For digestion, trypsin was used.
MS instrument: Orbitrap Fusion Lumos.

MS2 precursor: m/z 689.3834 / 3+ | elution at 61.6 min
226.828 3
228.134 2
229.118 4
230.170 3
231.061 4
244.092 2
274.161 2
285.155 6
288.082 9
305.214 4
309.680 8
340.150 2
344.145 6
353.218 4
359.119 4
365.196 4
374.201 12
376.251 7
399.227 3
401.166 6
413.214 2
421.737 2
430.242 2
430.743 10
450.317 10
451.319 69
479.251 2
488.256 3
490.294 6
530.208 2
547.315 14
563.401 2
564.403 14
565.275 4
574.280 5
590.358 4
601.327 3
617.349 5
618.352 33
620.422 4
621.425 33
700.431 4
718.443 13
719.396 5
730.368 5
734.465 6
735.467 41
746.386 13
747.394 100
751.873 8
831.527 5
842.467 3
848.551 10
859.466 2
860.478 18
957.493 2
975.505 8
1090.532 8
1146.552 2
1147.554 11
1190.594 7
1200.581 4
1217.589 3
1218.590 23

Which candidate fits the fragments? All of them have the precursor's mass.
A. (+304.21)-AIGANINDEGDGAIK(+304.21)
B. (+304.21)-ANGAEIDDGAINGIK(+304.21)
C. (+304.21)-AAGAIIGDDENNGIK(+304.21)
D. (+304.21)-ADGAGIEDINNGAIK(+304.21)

B, peptide (+304.21)-ANGAEIDDGAINGIK(+304.21).

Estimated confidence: 99%
Matched peaks:
b5+: 747.394
y1+: 451.319
y4+: 735.467
b4+: 618.352
y3+: 621.425
b10+: 1218.590
b6+: 860.478
b3+: 547.315
y2+: 564.403
y4-NH3+: 718.443
b9+: 1147.554
y5+: 848.551
int(DDG): 288.082
b7+: 975.505
b8+: 1090.532
a10+: 1190.594
b1+: 376.251
int(ING): 285.155
b2+: 490.294
int(IDDG): 401.166
int(IDD): 344.145
a5+: 719.396
y5-NH3+: 831.527
b5-NH3+: 730.368
b10-H2O+: 1200.581
a4+: 590.358
int(DDGA): 359.119
cleaved tag: 305.214
int(ID): 229.118
int(DD): 231.061
b4-NH3+: 601.327
b6-H2O+: 842.467
int(DGA): 244.092
int(IN): 228.134
b7-H2O+: 957.493